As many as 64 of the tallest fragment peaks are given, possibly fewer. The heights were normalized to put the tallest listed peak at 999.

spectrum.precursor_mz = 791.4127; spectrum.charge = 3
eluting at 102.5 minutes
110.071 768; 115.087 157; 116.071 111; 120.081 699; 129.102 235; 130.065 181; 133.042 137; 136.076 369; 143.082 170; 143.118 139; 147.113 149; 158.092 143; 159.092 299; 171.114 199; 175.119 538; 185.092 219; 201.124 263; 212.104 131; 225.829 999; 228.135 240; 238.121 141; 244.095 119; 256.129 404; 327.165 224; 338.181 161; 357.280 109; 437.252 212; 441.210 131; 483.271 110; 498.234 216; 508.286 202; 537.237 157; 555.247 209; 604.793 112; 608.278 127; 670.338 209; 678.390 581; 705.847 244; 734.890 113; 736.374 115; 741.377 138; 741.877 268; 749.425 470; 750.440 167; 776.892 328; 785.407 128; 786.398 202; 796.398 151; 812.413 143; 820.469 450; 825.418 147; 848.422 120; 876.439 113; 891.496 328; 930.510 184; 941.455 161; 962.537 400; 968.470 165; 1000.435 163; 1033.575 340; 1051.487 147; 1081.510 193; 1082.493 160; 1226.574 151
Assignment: AAGGGGPGTAVGATGSGIAAAAAGLAVYR
Estimated probability: 0.90
Other possibilities: none
Matched intensity: 40%
Bonds covered: 13 of 28
Protein: SWI/SNF complex subunit SMARCC1 (SMARCC1, Q92922)
Location: 4-32
Protein's organism: Homo sapiens
Cleavage: one end was not made by the enzyme
Annotated peaks:
a2	115.087
Imm-Y	136.076
b2	143.082
y1-NH3	158.092
y1	175.119
int(GGP)	212.104
int(AVG)	228.135
int(PGT)	256.129
int(PGTA)	327.165
y2	338.181
y3	437.252
y4	508.286
b9-H2O	608.278
y6	678.390
y7	749.425
precursor-H2O+++	785.407
b11	796.398
y8	820.469
y9	891.496
y10	962.537
y11	1033.575
b17	1226.574

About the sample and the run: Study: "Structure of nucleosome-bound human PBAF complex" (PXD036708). In terms of species, the sample is from Homo sapiens. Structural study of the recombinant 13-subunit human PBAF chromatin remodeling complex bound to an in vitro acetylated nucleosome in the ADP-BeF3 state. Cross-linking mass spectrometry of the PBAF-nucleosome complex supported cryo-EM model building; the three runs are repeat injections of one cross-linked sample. PBAF (expressed in Expi293F cells) mixed 1:1 with acetylated nucleosome plus ADP-BeF3, cross-linked with DSS, acetone precipitated, reduced, alkylated, trypsin digested, C18 desalted; EASY-nLC, Q Exactive DDA, pLink2 analysis. Recorded for this sample: strain: Expi293F; material: purified recombinant PBAF complex bound to acetylated nucleosome; treatment: DSS cross-linking with ADP-BeF3. Cleavage enzyme: trypsin. The instrument was Q Exactive, and the fragmentation method was HCD.